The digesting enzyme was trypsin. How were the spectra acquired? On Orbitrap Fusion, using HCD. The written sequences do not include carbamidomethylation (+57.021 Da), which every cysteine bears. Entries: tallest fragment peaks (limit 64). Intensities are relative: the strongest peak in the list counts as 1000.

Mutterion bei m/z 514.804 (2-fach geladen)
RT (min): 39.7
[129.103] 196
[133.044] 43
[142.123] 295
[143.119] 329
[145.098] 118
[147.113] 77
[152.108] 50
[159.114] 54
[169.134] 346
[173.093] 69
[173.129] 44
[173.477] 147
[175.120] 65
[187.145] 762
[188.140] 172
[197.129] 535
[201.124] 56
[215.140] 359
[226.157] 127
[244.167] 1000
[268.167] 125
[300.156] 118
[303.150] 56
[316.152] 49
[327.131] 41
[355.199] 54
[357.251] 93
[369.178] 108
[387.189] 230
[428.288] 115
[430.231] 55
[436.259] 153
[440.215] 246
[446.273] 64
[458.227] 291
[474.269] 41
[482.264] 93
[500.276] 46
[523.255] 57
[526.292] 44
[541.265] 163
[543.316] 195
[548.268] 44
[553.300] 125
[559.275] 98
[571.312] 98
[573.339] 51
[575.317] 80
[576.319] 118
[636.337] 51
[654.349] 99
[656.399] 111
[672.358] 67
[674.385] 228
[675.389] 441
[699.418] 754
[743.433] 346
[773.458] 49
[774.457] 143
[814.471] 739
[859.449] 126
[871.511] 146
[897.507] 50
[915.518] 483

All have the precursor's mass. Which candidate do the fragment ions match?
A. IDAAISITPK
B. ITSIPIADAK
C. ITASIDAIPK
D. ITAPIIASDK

Candidate C.

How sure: 0.99
Marked peaks: 147.11 y(1) | 244.17 y(2) | 357.25 y(3) | 428.29 y(4) | 543.32 y(5) | 656.40 y(6) | 743.43 y(7) | 814.47 y(8) | 915.52 y(9) | 215.14 b(2) | 672.36 b(7) | 129.10 y(1)-H2O | 226.16 y(2)-H2O | 526.29 y(5)-NH3 | 897.51 y(9)-H2O | 197.13 b(2)-H2O | 268.17 b(3)-H2O | 355.20 b(4)-H2O | 654.35 b(7)-H2O | 187.15 a(2) | 145.10 internal TA-CO | 173.09 internal TA | 173.13 internal SI-CO | 201.12 internal SI | 300.16 internal IDA | 316.15 internal SID | 387.19 internal ASID